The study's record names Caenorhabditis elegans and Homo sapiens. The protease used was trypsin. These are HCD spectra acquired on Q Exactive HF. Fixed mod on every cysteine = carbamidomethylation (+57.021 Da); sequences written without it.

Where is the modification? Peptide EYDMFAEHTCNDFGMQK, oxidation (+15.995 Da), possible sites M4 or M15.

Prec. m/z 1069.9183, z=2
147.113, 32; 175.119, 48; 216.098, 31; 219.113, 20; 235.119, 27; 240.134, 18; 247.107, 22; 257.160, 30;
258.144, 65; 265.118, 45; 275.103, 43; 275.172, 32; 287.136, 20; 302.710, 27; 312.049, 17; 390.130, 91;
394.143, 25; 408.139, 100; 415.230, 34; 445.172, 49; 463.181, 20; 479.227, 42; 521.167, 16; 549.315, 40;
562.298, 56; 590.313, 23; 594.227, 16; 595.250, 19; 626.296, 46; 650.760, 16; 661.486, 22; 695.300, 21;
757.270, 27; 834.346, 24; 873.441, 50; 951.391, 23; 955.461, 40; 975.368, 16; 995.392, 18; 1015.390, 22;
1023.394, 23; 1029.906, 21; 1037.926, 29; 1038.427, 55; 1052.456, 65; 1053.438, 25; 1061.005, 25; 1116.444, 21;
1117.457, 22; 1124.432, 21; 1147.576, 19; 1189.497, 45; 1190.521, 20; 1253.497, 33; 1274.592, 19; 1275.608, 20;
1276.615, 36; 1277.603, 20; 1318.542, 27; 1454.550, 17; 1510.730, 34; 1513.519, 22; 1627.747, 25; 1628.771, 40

It sits on M15: EYDMFAEHTCNDFGM[Oxidation]QK. Judged by y(4) at 479.227, y(5) at 626.296 and y(10) at 1253.497, the fit is to M15 and not to M4.

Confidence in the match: confident, 99%
Peak annotations: {"147.113": "y(1)", "257.160": "y(2)-H2O", "258.144": "y(2)-NH3", "265.118": "a(2)", "275.103": "b(2)-H2O", "275.172": "y(2)", "390.130": "b(3)-H2O", "394.143": "int. DMF", "408.139": "b(3)", "415.230": "y(4)-CH4SO", "479.227": "y(4)", "521.167": "b(4)-H2O", "562.298": "y(5)-CH4SO", "626.296": "y(5)", "757.270": "b(12)(2+)", "951.391": "y(8)-CH4SO", "995.392": "a(8)", "1015.390": "y(8)", "1023.394": "b(8)", "1116.444": "y(9)", "1117.457": "y(9)+i", "1124.432": "b(9)", "1189.497": "y(10)-CH4SO", "1253.497": "y(10)", "1318.542": "y(11)-CH4SO"}